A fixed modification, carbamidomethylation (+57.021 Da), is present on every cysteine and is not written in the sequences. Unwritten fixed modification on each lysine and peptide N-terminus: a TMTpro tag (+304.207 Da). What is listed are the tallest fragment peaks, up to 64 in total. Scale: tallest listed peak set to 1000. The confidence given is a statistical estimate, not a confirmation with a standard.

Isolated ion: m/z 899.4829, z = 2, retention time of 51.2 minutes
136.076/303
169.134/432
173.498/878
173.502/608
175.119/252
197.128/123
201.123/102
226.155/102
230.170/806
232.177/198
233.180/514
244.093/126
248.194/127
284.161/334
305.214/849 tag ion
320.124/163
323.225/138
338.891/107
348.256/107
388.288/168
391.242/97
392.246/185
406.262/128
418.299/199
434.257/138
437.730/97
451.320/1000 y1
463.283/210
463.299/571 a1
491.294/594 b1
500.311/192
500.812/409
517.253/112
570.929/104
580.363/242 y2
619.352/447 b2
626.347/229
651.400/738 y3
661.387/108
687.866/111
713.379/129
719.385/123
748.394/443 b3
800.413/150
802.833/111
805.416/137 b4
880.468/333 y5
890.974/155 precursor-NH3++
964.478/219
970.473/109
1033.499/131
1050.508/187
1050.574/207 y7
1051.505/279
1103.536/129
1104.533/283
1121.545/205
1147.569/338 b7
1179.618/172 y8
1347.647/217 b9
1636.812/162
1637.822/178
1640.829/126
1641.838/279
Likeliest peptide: WQEGLNDAEK (confidence 99%)
Mods: only the fixed ones | Formula: C67[13C]14H126N16[15N]4O25 | Theoretical neutral mass: 1796.9554 Da | Share of listed intensity explained: 38% | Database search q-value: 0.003 | From protein: Transcriptional regulator ATRX (Atrx, A0A8I6GFB1) | Order taken from the database: N6-D7

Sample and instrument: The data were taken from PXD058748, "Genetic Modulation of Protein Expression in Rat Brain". Sample organism: Rattus norvegicus. The sample: material: whole brain. Proteins were cut into peptides with trypsin. Data were collected with HCD fragmentation on Orbitrap Fusion.